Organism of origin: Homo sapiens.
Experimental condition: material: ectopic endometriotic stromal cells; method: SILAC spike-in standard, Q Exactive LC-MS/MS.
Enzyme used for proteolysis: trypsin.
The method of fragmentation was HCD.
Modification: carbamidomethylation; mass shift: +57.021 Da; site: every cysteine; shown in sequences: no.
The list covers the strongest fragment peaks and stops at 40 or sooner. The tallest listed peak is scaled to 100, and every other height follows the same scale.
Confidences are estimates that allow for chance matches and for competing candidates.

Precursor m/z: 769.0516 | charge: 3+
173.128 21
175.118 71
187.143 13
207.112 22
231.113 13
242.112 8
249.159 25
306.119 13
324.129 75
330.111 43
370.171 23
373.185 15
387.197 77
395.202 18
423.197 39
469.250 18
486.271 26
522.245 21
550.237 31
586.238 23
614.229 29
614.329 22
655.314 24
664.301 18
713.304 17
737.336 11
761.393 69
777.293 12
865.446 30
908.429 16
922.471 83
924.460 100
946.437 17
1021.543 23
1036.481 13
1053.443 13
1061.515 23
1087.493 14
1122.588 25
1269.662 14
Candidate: GQ[Deamidated]HVPGSPFQFTVGPLGEGGAHK (confident, 99%)
Mods: deamidation on Q2; Error: +1.8 ppm; Matched intensity: 37%; Bonds covered: 11 of 22; Measured neutral mass: 2304.133 Da
Explained peaks: internal PGS (242.112), b3-18 (306.119), b3 (324.129), internal PFQ (373.185), y4-17 (395.202), b4 (423.197), y5 (469.250), y7 (655.314), b7 (664.301), y9 (865.446), b9 (908.429), y10 (922.471), y11 (1021.543), b10 (1036.481), y12 (1122.588), y13 (1269.662)